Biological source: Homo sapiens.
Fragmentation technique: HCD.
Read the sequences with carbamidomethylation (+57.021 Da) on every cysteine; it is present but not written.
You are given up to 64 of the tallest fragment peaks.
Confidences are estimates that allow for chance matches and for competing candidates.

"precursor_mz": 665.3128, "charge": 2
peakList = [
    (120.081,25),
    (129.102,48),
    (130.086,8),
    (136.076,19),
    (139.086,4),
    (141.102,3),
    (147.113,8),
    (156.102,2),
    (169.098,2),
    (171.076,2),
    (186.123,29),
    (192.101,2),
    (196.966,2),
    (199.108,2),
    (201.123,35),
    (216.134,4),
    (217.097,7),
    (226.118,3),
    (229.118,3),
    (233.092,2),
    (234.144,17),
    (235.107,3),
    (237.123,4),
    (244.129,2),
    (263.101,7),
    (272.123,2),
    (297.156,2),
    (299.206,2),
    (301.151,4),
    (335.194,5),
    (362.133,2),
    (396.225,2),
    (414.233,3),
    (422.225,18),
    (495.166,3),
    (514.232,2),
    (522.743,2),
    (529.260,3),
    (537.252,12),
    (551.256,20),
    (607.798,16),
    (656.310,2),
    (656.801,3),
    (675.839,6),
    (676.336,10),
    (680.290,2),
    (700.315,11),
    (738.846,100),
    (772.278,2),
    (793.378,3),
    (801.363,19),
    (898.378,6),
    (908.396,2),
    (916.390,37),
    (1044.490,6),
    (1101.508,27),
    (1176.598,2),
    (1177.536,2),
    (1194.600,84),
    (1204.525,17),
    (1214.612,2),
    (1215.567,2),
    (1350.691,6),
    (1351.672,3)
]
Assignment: DIGKDTYDSTSK 0.99
Calculated monoisotopic mass: 1328.6096 Da
Error: +1.1 ppm
Matched intensity: 55%
Cleavages seen: 11 of 11
Taxon: Homo sapiens
Matched peaks: 129.102 -> y1-H2O, 130.086 -> y1-NH3, 136.076 -> imm. Y, 147.113 -> y1, 186.123 -> int(GK), 201.123 -> a2, 216.134 -> y2-H2O, 229.118 -> b2, 234.144 -> y2, 244.129 -> int(KD), 299.206 -> int(IGK), 301.151 -> int(GKD), 335.194 -> y3, 396.225 -> b4-H2O, 414.233 -> b4, 422.225 -> y4, 514.232 -> y9-NH3^2, 522.743 -> y9^2, 529.260 -> b5, 537.252 -> y5, 551.256 -> y10^2, 607.798 -> y11^2, 656.310 -> prec-H2O^2, 656.801 -> prec-NH3^2, 700.315 -> y6, 793.378 -> b7, 801.363 -> y7, 898.378 -> y8-H2O, 908.396 -> b8, 916.390 -> y8, 1044.490 -> y9, 1101.508 -> y10